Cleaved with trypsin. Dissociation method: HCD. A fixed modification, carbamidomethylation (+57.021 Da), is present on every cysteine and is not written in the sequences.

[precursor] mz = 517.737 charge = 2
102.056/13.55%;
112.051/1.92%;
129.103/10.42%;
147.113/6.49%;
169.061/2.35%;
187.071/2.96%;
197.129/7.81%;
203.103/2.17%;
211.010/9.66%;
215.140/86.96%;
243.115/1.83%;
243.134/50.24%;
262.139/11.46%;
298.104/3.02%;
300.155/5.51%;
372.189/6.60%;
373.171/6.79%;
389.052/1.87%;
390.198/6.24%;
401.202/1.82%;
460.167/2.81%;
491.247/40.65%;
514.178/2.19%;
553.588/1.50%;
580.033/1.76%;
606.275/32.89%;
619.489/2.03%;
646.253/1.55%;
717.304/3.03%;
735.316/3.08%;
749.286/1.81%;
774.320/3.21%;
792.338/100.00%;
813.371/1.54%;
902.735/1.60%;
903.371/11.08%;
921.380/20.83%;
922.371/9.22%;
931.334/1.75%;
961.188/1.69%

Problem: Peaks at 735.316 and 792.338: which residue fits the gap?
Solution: The spacing of 57.022 matches glycine (G), whose residue mass is 57.021.

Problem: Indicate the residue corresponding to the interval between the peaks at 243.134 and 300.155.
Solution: The step is 57.021; glycine (G) has residue mass 57.021 and matches it.

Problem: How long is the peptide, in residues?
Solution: Peptide length = 9 residues.

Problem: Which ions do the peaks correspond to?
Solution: y1 +K (147.113), y2 +D (262.139), y3 +Q (390.198), y4 +T (491.247), y5 +N(+0.98) (606.275), y6 +E (735.316), y7 +G (792.338), y8 +E (921.380), b2 +LE (243.134), b3 +G (300.155), y1-H2O (129.103), y3-H2O (372.189), y3-NH3 (373.171), y6-H2O (717.304), y7-H2O (774.320), y8-H2O (903.371), a2 (215.140), internal-EG-H2O (169.061), internal-EG (187.071), internal-N(+0.98)TQD (460.167), immonium E (102.056)

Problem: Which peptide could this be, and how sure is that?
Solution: LEGEN(+0.98)TQDK, confident

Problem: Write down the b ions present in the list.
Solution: b2 and b3.

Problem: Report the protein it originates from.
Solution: Staphylococcal nuclease domain-containing protein 1 (SND1, Q7KZF4), residues 378 to 386.